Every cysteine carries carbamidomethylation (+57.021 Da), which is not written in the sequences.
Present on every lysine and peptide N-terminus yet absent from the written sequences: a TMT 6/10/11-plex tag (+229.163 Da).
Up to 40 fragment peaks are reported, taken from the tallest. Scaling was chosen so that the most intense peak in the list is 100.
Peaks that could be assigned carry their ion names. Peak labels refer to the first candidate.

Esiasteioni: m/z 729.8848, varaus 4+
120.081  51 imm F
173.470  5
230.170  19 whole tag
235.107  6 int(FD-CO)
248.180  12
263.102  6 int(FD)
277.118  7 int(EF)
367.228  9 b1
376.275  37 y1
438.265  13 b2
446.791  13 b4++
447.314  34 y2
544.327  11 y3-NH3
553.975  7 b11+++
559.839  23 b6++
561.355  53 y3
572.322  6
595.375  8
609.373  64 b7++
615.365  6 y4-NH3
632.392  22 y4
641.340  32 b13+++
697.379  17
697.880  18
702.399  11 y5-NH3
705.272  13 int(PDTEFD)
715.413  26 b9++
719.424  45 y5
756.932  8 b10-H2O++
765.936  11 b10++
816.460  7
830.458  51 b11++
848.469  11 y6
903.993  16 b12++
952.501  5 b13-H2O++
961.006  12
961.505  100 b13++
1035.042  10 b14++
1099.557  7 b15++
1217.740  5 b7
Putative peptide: HAPKPEVPDTEFDFESANAK
P(correct): 99%
PTMs: only the fixed ones | Calculated monoisotopic mass: 2915.5274 Da | Mass error: -5.9 ppm | Backbone bonds with an ion: 16 of 19 | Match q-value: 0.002 | Protein match: Uncharacterized protein (CTHT_0001800, G0RZ59) | Termini: one end was not made by the enzyme | Order taken from the database: P3-K4, P5-E6, P8-D9

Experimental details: Organism of origin: Thermochaetoides thermophila. Sample details: strain: CGMCC 3.17990; material: mycelium; medium: CCM medium; time: 3 days growth; temperature: 30, 50 and 55 °C mixed in one TMT set; fraction: 12. The enzyme used for digestion was trypsin. Fragment spectra were generated by HCD and measured on Q Exactive Plus.